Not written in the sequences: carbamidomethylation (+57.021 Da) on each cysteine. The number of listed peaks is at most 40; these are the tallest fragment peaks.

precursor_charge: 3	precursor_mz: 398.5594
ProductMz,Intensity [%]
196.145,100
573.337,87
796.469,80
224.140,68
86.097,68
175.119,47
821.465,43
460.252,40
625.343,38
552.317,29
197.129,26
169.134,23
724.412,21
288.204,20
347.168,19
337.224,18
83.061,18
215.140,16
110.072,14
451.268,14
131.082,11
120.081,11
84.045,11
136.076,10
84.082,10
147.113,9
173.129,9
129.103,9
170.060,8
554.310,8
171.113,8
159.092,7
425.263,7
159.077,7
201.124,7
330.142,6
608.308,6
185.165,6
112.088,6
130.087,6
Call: ASLTPVAEHLR
Posterior probability: 0.99
Chemical formula: C52H88N16O16 | Monoisotopic mass: 1192.6564 Da | Precursor mass error: -0.0 ppm | Intensity explained: 32% | Backbone bonds with an ion: 8 of 10 | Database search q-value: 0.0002 | Organism: Streptomyces rimosus
Ions assigned:
- 84.045: immonium E-18
- 86.097: immonium L/I
- 110.072: immonium H
- 112.088: immonium R-17
- 131.082: a_2
- 159.077: b_2
- 175.119: y_1
- 288.204: y_2
- 425.263: y_3
- 554.310: y_4
- 625.343: y_5
- 724.412: y_6
- 821.465: y_7

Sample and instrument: Biological source: Streptomyces rimosus subsp. rimosus. Experimental condition: material: cells. Proteolysis was carried out with trypsin. Spectra were acquired on Q Exactive HF. Note that fragments of known charge are reported as if singly charged.